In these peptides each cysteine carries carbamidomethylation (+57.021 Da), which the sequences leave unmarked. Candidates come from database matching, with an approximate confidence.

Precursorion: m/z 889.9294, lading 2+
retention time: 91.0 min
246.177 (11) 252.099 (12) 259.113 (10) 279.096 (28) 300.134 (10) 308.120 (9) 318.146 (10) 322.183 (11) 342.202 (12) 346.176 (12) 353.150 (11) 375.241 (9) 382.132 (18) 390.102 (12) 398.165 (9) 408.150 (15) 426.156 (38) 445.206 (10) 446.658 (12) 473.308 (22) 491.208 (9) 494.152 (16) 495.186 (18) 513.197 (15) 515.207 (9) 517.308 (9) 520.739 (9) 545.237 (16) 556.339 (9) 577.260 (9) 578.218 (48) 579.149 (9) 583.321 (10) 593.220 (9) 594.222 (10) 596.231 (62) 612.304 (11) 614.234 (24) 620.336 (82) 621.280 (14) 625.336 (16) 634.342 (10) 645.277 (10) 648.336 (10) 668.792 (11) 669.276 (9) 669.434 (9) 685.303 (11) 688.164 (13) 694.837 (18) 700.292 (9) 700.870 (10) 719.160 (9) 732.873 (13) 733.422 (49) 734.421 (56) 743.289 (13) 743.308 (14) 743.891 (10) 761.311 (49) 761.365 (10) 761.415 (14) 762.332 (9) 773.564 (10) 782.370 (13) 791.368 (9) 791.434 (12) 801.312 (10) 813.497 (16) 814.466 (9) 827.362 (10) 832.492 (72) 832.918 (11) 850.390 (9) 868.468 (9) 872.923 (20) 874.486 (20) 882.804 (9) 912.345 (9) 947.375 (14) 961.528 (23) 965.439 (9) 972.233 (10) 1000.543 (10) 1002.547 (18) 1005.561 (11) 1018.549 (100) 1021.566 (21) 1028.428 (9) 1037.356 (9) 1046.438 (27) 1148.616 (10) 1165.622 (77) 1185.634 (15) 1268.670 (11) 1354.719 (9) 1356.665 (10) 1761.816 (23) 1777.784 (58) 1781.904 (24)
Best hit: DYFSTFGEVLM[Oxidation]VQVK
Assignment confidence: 0.99
Other candidates: none found
PTMs: oxidation on M11 | Molecular formula: C82H123N17O25S | Precursor mass error: -8.7 ppm | Intensity explained: 46% | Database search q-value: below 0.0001 | Source protein: TAR DNA-binding protein 43 (TARDBP, G3MX91) | Protein positions: 122-136 | Taxon: Bos taurus
Identified fragments: 1018.549: y9, 620.336: y5, 1165.622: y10, 832.492: y7, 596.231: b5-H2O, 733.422: y6, 761.311: b6, 426.156: b3, 279.096: b2, 1046.438: b9, 614.234: b5, 961.528: y8, 473.308: y4, 495.186: b4-H2O, 625.336: y11-NH3++, 513.197: b4, 408.150: b3-H2O, 947.375: b8, 743.308: b6-H2O, 342.202: int. EVL, 246.177: y2, 583.321: y10++, 1148.616: y10-NH3, 1000.543: y9-H2O, 556.339: y5-CH4SO, 398.165: a3, 1028.428: b9-H2O

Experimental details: Source species: Bos taurus. Recorded for this sample: strain: Holstein (donor dams); material: pooled embryos; setting: developed in vivo; time: blastocyst. Proteins were subjected to digestion with trypsin. The peptides were measured on timsTOF Pro.